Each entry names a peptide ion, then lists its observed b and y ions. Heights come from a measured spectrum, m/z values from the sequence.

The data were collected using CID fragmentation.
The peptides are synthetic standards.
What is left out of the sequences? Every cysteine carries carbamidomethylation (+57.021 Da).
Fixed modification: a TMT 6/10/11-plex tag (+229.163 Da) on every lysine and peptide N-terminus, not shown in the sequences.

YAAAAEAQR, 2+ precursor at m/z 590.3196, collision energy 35
175.119 21 y1
252.132 3 y4 2+
287.651 3 y5 2+
303.178 2 y2
323.169 2 y6 2+
358.688 3 y7 2+
374.215 100 y3
393.234 51 b1
394.206 32 y8 2+
464.271 35 b2
503.257 4 y4
535.308 40 b3
574.294 35 y5
606.345 38 b4
645.331 20 y6
677.382 41 b5
716.369 31 y7
787.406 39 y8
806.425 82 b6
877.462 18 b7
1005.520 10 b8

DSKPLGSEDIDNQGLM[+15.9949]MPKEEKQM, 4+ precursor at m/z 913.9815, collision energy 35
345.197 2 b1
395.247 1 b3 2+
500.316 2 b5 2+
635.375 2 y3
636.864 2 b8 2+
674.389 3 y7 2+
694.377 12 b9 2+
739.909 4 y8 2+
750.919 4 b10 2+
764.417 1 y4
789.487 1 b3
808.433 13 b11 2+
813.427 1 y9 2+
865.454 5 b12 2+
866.427 5 y18 3+
869.969 1 y10 2+
893.460 13 y5
898.480 100 y11 2+
929.483 4 b13 2+
957.994 2 b14 2+
1006.850 2 b21 3+
1014.536 4 b15 2+
1019.530 6 y13 2+
1056.645 2 b6
1077.044 2 y14 2+
1088.054 2 b16 2+
1103.576 4 y23 3+
1133.586 4 y15 2+
1153.574 1 b17 2+
1347.771 3 y7

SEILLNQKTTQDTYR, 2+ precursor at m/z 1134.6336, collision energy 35
439.230 61 y3
446.245 23 b2
554.257 6 y4
559.329 28 b3
621.338 1 y8 2+
672.413 35 b4
682.315 5 y5
692.932 4 b8 2+
742.389 10 y10 2+
783.363 19 y6
785.497 28 b5
793.980 4 b10 2+
798.931 15 y11 2+
855.473 12 y12 2+
858.009 17 b11 2+
884.411 21 y7
899.540 16 b6
912.015 31 y13 2+
915.522 23 b12 2+
966.046 7 b13 2+
976.536 10 y14 2+
1027.599 47 b7
1047.578 39 b14 2+
1241.669 21 y8
1369.727 15 y9
1384.856 24 b8
1483.770 55 y10
1485.904 14 b9
1586.952 5 b10
1596.854 30 y11
1709.938 28 y12
1715.010 12 b11
1823.022 15 y13
1830.037 100 b12
1931.085 5 b13
1952.065 4 y14

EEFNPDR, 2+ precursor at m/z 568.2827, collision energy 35
175.119 23 y1
359.213 10 b1
387.199 7 y3
488.255 25 b2
501.242 3 y4
635.324 12 b3
648.310 22 y5
749.367 52 b4
777.353 10 y6
846.419 2 b5
961.446 100 b6

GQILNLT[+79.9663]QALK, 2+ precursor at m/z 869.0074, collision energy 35
287.192 5 b1
376.276 58 y1
415.250 23 b2
435.238 2 y5 2+
489.360 41 y2
528.334 39 b3
560.397 47 y3
605.344 6 y8 2+
641.418 52 b4
688.456 100 y4
725.915 18 y10 2+
755.461 57 b5
869.469 2 y5
982.554 14 y6
1049.559 5 b7
1096.596 21 y7
1177.618 5 b8
1209.681 24 y8
1248.655 22 b9
1322.765 8 y9
1361.739 25 b10
1450.823 2 y10

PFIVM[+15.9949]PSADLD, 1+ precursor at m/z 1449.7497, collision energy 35
474.291 21 b2
587.375 54 b3
617.278 4 y6
686.444 100 b4
764.313 2 y7
833.479 78 b5
863.382 1 y8
1017.564 7 b7
1088.601 10 b8
1123.534 1 y10
1203.628 64 b9
1316.712 46 b10

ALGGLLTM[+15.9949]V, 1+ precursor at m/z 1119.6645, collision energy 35
366.169 2 y3
414.291 10 b2
471.313 7 b3
528.334 12 b4
641.418 48 b5
706.380 5 y7
754.502 100 b6
819.464 8 y8
855.550 61 b7
1002.586 51 b8